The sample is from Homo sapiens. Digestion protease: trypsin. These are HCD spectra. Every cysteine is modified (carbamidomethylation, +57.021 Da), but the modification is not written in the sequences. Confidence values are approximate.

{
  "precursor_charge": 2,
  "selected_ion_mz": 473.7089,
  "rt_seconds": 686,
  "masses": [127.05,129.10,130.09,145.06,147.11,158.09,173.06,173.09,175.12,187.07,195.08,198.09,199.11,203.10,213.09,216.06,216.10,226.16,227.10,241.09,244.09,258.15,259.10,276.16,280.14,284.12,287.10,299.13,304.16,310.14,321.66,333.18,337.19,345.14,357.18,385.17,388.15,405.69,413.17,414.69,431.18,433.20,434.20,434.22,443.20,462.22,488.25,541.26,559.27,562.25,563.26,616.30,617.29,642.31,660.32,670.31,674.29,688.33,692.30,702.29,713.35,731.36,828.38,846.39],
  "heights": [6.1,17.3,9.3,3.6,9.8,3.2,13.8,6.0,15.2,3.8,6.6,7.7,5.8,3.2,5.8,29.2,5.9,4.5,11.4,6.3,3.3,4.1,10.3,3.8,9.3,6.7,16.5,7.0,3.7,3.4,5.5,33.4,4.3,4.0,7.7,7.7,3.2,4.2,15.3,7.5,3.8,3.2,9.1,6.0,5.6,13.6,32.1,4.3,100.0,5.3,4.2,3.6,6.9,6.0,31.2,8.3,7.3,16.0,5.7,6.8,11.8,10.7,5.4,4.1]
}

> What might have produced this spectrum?
(carb)-GDATPEGEK
Confidence: secure

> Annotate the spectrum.
y1-H2O (129.10) | y1-NH3 (130.09) | y1 (147.11) | internal AT (173.09) | internal DA (187.07) | internal TP (199.11) | b2 (216.06) | internal PE (227.10) | y2-H2O (258.15) | a3 (259.10) | y2 (276.16) | y5 2+ (280.14) | internal PEG (284.12) | b3 (287.10) | y6-H2O 2+ (321.66) | y3 (333.18) | y7-H2O 2+ (357.18) | internal DATP (385.17) | b4 (388.15) | internal PEGE (413.17) | y8-H2O 2+ (414.69) | y4 (462.22) | y5-H2O (541.26) | y5 (559.27) | y6-H2O (642.31) | y6 (660.32) | y7-H2O (713.35) | y7 (731.36) | y8-H2O (828.38) | y8 (846.39)

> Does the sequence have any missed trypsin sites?
It has none.